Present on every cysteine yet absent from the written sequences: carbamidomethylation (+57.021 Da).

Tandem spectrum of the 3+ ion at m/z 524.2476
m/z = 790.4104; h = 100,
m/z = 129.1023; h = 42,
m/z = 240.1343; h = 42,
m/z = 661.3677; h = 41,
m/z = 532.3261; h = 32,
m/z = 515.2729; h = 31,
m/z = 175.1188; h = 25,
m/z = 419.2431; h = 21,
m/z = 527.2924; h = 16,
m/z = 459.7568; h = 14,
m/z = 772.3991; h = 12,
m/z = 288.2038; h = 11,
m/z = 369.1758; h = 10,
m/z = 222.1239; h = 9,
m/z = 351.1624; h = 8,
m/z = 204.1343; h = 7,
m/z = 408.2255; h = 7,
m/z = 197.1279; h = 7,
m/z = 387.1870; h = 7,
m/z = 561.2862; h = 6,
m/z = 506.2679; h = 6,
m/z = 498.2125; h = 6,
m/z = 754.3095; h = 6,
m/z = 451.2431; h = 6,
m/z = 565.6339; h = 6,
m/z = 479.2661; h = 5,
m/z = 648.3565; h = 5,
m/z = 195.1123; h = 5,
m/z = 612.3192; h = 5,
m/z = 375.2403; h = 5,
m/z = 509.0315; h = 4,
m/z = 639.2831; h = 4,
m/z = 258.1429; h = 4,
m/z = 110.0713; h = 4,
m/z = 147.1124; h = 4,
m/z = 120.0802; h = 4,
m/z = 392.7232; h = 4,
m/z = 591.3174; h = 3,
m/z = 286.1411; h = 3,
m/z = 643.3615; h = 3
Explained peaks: immonium F = 120.08, y1-H2O = 129.10, y1 = 147.11, y2 = 204.13, y5²⁺ = 240.13, b3 = 375.24, y4 = 408.23, y5 = 479.27, y6 = 639.28, y7 = 754.31
Hits:
  KVFANQEDCAGFGK	0.99
Mods: only the fixed ones | Elemental formula: C68H103N19O22S | Bonds covered: 7 of 13 | Residues whose order the peaks leave open: K1-F3, A4-E7, G11-F12
Likely co-fragmented peptide: EKEELMLR, charge 2, m/z 524.28; its peaks: y1 = 175.12, b2 = 258.14, y2 = 288.20, b3 = 387.19, y3 = 419.24, y4 = 532.33, y5 = 661.37, y6 = 790.41

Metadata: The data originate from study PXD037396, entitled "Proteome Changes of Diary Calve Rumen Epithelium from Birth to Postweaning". Organism of origin: Bos taurus. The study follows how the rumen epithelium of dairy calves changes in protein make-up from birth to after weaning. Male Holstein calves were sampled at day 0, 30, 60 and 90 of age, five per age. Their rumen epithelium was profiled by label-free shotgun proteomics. Conditions of this sample: strain: Holstein; material: rumen epithelium. Digestion enzyme: trypsin. Fragmentation was carried out by HCD, with Q Exactive HF as the instrument.